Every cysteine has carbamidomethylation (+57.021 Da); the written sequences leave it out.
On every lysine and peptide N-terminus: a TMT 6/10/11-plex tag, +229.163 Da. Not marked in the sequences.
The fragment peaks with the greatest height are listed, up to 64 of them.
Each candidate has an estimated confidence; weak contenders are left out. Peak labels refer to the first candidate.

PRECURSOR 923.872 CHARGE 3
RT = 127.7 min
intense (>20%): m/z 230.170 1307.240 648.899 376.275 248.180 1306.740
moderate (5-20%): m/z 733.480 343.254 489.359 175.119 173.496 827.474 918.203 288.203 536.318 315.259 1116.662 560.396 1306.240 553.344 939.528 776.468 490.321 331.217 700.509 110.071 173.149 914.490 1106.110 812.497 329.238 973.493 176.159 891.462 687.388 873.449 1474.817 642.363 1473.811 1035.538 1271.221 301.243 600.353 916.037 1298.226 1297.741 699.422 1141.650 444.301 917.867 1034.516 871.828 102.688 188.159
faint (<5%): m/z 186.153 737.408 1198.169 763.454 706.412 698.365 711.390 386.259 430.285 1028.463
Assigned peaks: 230.17 tag ion, 315.26 a(1), 343.25 b(1), 376.28 y(1), 489.36 y(2), 560.40 y(3), 648.90 y(7)^2, 700.51 b(2), 706.41 y(8)^2, 737.41 b(9)^2, 776.47 y(5), 827.47 y(10)^2, 916.04 b(10)^2, 917.87 precursor-H2O^3, 918.20 precursor-NH3^3, 939.53 y(6), 1035.54 y(14)^2, 1116.66 b(6), 1473.81 b(9), 1474.82 b(9)+i
Interpretation: LKATEDELDKYSEALK
Estimated confidence: near certain, 99%
PTMs: only the fixed ones | Chemical formula: C113[13C]16H213N23[15N]4O38 | Monoisotopic mass: 2768.5983 Da | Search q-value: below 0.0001 | Observed mass: 2768.594 Da

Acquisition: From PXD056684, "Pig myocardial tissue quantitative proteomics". Species: Sus scrofa domesticus. Recorded for this sample: strain: Large White; material: myocardial tissue. Digestion of the proteins employed trypsin. Acquired on Orbitrap Fusion with HCD.